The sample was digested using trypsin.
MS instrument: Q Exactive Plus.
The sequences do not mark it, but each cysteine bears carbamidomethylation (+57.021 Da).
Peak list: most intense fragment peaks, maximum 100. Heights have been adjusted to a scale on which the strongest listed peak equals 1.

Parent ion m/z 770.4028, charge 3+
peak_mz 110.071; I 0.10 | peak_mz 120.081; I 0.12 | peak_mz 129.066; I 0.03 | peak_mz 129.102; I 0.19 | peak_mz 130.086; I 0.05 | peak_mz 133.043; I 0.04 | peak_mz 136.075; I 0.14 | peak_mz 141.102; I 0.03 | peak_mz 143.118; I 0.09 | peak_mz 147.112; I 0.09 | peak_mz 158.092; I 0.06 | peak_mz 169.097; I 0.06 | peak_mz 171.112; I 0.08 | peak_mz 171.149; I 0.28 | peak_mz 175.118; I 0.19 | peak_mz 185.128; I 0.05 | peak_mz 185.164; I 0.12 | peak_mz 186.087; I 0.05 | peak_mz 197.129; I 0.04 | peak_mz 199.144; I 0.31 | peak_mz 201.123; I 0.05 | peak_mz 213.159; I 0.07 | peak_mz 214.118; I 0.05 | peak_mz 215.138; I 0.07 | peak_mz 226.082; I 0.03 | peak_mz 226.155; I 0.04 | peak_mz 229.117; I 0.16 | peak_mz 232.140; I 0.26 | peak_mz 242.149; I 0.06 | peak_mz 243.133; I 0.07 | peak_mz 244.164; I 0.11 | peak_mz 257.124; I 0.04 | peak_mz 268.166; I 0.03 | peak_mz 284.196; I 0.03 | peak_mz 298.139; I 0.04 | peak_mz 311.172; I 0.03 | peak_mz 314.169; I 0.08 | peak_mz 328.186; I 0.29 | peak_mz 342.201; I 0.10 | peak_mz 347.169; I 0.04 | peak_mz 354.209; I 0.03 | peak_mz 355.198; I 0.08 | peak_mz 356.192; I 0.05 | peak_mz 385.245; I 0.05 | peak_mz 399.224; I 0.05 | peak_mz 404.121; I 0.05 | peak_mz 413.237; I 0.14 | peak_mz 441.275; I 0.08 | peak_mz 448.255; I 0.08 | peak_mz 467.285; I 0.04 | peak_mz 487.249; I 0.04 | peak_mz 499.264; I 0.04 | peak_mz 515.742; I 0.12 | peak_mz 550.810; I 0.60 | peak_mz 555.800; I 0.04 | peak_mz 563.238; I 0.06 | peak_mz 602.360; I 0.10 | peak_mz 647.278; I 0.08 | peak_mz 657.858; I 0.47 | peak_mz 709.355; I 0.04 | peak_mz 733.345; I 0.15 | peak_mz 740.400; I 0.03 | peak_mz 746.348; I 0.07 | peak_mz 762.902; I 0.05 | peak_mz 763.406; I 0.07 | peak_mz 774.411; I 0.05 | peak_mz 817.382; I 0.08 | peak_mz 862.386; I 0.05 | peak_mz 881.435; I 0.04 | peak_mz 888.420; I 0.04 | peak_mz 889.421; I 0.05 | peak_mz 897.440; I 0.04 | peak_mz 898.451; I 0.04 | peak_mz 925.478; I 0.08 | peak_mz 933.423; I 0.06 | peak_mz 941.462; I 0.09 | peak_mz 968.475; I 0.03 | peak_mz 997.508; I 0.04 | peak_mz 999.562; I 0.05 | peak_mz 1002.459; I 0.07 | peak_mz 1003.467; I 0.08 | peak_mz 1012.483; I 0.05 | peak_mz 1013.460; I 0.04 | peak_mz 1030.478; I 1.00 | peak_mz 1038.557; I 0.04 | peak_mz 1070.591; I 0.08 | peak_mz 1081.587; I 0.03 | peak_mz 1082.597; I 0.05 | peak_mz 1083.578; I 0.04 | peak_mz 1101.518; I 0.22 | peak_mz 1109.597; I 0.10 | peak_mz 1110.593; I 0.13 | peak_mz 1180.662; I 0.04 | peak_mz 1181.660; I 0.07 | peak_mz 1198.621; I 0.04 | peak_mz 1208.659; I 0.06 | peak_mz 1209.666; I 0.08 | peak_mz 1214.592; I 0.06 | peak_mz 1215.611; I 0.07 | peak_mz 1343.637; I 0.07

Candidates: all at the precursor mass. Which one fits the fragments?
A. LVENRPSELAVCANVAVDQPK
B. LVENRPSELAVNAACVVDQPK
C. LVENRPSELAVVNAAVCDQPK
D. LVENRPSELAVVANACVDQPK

Answer: C

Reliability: very strong
Assignments: 129.102 [y(1)-H2O]; 130.086 [y(1)-NH3]; 133.043 [immonium C(cam)]; 147.112 [y(1)]; 185.164 [a(2)]; 213.159 [b(2)]; 226.155 [y(2)-H2O]; 244.164 [y(2)]; 342.201 [b(3)]; 355.198 [b(6)^2]; 487.249 [y(4)]; 647.278 [y(5)]; 746.348 [y(6)]; 817.382 [y(7)]; 888.420 [y(8)]; 925.478 [b(8)]; 1002.459 [y(9)]; 1003.467 [y(9) 13C]; 1038.557 [b(9)]; 1101.518 [y(10)]; 1109.597 [b(10)]; 1110.593 [b(10) 13C]; 1180.662 [a(11)]; 1208.659 [b(11)]; 1209.666 [b(11) 13C]